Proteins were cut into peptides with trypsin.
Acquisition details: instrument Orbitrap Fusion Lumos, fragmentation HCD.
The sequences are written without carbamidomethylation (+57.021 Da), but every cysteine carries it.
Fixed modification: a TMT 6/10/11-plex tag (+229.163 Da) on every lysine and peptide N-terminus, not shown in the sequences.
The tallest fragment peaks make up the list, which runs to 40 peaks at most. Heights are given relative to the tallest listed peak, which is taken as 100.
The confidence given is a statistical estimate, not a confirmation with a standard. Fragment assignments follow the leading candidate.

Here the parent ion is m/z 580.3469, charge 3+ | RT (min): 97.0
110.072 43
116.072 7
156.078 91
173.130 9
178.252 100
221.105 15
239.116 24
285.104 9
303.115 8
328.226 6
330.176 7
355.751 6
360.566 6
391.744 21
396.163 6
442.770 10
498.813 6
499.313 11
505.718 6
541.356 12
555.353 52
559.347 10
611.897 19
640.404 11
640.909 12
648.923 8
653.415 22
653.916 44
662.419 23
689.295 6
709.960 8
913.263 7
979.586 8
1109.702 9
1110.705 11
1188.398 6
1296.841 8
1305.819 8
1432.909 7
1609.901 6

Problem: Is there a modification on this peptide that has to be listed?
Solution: Yes - oxidation on M12.

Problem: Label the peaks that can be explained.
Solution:
* 156.078 = y1 +H
* 303.115 = y2 +M[Oxidation]
* 391.744 = b5^2
* 498.813 = b7^2 +TI
* 1109.702 = b8 +L
* 555.353 = b8^2
* 611.897 = b9^2 +I
* 662.419 = b10^2 +T
* 239.116 = y2-CH4SO
* 285.104 = y2-H2O
* 979.586 = b7-NH3
* 1305.819 = b10-H2O
* 653.415 = b10-H2O^2
* 709.960 = b11-H2O^2
* 328.226 = int TIL
* 110.072 = imm. H
* 1110.705 = b8 M+1

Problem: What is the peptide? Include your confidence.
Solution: AIRPDTILITIM[Oxidation]H, almost certain